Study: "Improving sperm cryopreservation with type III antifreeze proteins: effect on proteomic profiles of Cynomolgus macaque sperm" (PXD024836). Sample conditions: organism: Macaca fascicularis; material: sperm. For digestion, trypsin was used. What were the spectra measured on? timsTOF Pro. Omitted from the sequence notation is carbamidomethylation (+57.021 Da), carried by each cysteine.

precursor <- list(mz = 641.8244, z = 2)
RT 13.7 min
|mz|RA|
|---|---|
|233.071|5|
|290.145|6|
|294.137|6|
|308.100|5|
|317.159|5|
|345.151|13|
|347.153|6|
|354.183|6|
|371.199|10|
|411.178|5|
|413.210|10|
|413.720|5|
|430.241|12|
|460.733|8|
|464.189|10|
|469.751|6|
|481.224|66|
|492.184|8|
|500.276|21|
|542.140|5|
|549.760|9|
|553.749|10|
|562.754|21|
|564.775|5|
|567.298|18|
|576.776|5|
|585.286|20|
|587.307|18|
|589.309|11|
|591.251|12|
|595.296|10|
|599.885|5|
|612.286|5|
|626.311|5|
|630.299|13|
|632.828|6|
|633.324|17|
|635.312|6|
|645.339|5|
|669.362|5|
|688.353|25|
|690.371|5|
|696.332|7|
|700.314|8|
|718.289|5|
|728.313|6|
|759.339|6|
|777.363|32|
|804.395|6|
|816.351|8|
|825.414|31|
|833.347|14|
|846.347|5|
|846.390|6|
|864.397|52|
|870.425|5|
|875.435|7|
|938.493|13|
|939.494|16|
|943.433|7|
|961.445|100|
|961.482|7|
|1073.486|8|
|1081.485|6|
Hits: {"LACIHTSPLN(deam)R": "50%", "LACIHTSPIN(deam)R": "50%"}
Mass alone cannot separate the I and L versions.
Marked peaks (best match): y2 (290.145) | y4 (500.276) | y5 (587.307) | y6 (688.353) | y7 (825.414) | y7(2+) (413.210) | y8 (938.493) | y8(2+) (469.751) | y9(2+) (549.760) | y10(2+) (585.286) | b3 (345.151) | b5 (595.296) | b6 (696.332) | y9-NH3 (1081.485) | y10-NH3(2+) (576.776) | a3 (317.159) | a5 (567.298) | precursor-H2O(2+) (632.828) | CIH internal (411.178) | y8 isotope (939.494)